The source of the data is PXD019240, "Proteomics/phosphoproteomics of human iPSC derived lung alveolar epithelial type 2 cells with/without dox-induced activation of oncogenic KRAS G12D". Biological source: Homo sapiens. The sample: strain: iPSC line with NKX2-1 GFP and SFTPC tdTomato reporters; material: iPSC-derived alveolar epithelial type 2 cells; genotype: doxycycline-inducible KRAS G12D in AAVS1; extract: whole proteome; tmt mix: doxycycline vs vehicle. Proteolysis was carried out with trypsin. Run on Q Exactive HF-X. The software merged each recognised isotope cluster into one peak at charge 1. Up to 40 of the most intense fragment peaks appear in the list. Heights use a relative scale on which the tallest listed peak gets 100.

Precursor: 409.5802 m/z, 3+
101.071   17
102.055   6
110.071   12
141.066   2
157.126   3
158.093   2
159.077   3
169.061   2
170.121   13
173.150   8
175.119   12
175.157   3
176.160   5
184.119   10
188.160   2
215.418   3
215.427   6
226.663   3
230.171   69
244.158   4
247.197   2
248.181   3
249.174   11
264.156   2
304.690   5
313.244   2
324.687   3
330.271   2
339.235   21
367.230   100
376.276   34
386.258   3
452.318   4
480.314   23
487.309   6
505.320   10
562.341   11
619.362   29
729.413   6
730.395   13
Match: (+229.16)-HLQGGEK(+229.16) 0.99
PTMs: a TMT 6/10/11-plex tag on the N-terminus and a TMT 6/10/11-plex tag on K7; Mass error: +0.2 ppm; Share of listed intensity explained: 81%; Bonds covered: 6 of 6; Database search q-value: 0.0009; Protein match: Cell cycle and apoptosis regulator protein 2 (CCAR2, Q8N163); Position in protein: 48-54; Taxon: Homo sapiens; Neutral mass: 1225.719 Da; Order taken from the database: none
Ion assignments:
367.23 → b1
230.17 → whole tag
376.28 → y1
619.36 → y4
480.31 → b2
339.24 → a1
101.07 → immonium Q
730.40 → y5-NH3
110.07 → immonium H
562.34 → y3
184.12 → b1^2+
505.32 → y2
487.31 → y2-H2O
729.41 → y5-H2O
102.06 → immonium E
304.69 → b3^2+
452.32 → a2
244.16 → y2-H2O^2+
324.69 → b4-NH3^2+